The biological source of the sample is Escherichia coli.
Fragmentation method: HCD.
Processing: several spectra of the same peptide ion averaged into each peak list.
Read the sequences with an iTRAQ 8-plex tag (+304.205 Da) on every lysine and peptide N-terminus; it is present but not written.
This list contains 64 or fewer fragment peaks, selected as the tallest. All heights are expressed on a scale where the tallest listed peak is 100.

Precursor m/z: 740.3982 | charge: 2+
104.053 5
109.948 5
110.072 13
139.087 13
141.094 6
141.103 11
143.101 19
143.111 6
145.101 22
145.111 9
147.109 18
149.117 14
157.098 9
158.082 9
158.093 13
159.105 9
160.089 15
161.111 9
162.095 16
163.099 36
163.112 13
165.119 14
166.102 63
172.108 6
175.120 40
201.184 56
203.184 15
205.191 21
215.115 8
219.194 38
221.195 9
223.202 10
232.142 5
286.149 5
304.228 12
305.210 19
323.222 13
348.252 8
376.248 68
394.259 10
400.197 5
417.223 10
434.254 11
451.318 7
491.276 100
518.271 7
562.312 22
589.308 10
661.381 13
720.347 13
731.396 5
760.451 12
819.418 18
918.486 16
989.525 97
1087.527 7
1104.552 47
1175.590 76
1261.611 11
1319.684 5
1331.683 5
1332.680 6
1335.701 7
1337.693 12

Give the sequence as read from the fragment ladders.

Precursor (2+) at m/z 740.3982: neutral mass 1478.782 Da.

For the y series, read from the C-terminus and start from water plus a proton (19.018):
y1 175.120: +156.102 = R
y2 232.142: +57.022 = G
y? 417.223: +185.081 = a gap (could be A + N, or G + Q, in either order)
y? 518.271: +101.048 = T
y? 589.308: +71.037 = A
y? 720.347: +131.039 = M
y? 819.418: +99.071 = V
y? 918.486: +99.068 = V
y? 989.525: +71.039 = A
y? 1104.552: +115.027 = maybe D
From the end of the y ladder to the whole peptide (MH+): 375.24 = A with the terminal +304.21

The b series is read from the N-terminus and starts from a proton (1.007):
b1 376.248: +375.241 = A with the terminal +304.21
b2 491.276: +115.028 = maybe D
b3 562.312: +71.036 = A
b4 661.381: +99.069 = V
b5 760.451: +99.070 = V

Reading, N- to C-terminus: A(115.028 Da)AVVMAT(185.081 Da)GR (unresolved stretches are given as masses).

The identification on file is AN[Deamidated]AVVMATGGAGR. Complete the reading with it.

N[Deamidated] accounts for the 115.028 gap (calc. 115.027).
GGA accounts for the 185.081 gap (calc. 185.080).
Its calculated mass is 1478.782 Da, and the precursor gives 1478.782.

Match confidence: very strong, 99%
Marked peaks: 175.120 [y1]; 232.142 [y2]; 417.223 [y5]; 518.271 [y6]; 589.308 [y7]; 720.347 [y8]; 819.418 [y9]; 918.486 [y10]; 989.525 [y11]; 1104.552 [y12]; 376.248 [b1]; 491.276 [b2]; 562.312 [b3]; 661.381 [b4]; 760.451 [b5]; 158.093 [y1-NH3]; 215.115 [y2-NH3]; 286.149 [y3-NH3]; 400.197 [y5-NH3]; 1087.527 [y12-NH3]; 348.252 [a1]; 731.396 [precursor-H2O++]; 104.053 [imm. M]; 305.210 [intact tag]